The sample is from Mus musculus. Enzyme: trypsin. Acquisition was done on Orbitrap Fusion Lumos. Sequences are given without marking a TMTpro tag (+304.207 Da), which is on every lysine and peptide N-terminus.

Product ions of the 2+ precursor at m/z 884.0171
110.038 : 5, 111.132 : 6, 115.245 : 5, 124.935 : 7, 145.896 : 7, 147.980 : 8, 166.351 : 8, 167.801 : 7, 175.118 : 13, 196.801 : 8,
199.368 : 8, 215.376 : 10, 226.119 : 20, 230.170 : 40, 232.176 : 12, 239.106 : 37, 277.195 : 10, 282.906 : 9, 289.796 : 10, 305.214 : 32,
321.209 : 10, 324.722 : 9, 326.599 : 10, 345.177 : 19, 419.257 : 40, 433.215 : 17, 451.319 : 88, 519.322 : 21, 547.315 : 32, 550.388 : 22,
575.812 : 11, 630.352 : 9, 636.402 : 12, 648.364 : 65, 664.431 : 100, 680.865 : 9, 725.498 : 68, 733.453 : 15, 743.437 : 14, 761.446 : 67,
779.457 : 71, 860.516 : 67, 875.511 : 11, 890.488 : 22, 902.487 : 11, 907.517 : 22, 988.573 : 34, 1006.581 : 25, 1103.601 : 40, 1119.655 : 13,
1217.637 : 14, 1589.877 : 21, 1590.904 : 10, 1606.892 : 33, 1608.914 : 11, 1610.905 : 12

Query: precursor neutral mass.
1766.020 Da, which is the difference m/z − 1.00728 multiplied by 2.

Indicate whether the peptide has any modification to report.
No modification to report.

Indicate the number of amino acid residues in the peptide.
10 residues in total.

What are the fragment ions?
451.32 y1 +K; 550.39 y2 +V; 664.43 y3 +N; 779.46 y4 +D; 907.52 y5 +Q; 1006.58 y6 +V; 419.26 b1 +N; 547.32 b2 +Q; 648.36 b3 +T; 761.45 b4 +L; 860.52 b5 +V; 988.57 b6 +Q; 1103.60 b7 +D; 1217.64 b8 +N; 890.49 y5-NH3; 630.35 b3-H2O; 743.44 b4-H2O; 519.32 a2; 733.45 a4; 305.21 whole tag

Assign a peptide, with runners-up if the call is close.
NQTLVQDNVK 99%

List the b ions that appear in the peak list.
b1, b2, b3, b4, b5, b6, b7 and b8.

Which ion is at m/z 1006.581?
The peak at m/z 1006.581 belongs to y6, i.e. the last 6 residues (VQDNVK), charge 1+.

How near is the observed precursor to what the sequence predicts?
The mass error is +0.7 ppm, as the calculated m/z is 884.0164.